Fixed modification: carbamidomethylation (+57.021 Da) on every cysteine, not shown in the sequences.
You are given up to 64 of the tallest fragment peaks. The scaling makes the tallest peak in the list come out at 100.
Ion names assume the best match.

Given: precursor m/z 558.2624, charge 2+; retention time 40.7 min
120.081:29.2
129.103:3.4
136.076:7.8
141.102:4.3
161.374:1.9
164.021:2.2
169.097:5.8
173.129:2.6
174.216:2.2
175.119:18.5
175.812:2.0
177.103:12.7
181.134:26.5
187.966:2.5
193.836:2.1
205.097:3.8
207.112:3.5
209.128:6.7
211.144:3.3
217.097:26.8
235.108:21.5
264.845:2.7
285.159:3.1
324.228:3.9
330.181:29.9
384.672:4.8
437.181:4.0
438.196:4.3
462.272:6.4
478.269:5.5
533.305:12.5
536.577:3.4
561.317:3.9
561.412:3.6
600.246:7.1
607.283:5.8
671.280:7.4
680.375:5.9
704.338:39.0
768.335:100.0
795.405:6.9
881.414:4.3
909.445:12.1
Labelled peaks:
| m/z | ion |
|---|---|
| 175.119 | y1 |
| 437.181 | y3 |
| 600.246 | y4 |
| 671.280 | y5 |
| 768.335 | y6 |
| 384.672 | y6^2 |
| 881.414 | y7 |
| 235.108 | b2 |
| 607.283 | y5-64 |
| 704.338 | y6-64 |
| 217.097 | b2-18 |
| 330.181 | b3-18 |
| 207.112 | a2 |
| 141.102 | internal PA-28 |
| 169.097 | internal PA |
| 211.144 | internal LP |
| 120.081 | Imm-F |
| 136.076 | Imm-Y |
Candidate: FSLPAYM[+15.9949]DR [almost certain, 99%]
Modified residues: oxidation on M7
Molecular formula: C50H74N12O15S
Error: -1.3 ppm
Matched intensity: 69%
Cleavages seen: 6 of 8
Protein match: Cytochrome c oxidase subunit 4 isoform 1, mitochondrial (COX4I1, P13073)
Position in protein: 33-41
Taxon: Homo sapiens
Precursor neutral mass: 1114.510 Da

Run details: Sample source (organism): Homo sapiens. Fragmented using HCD.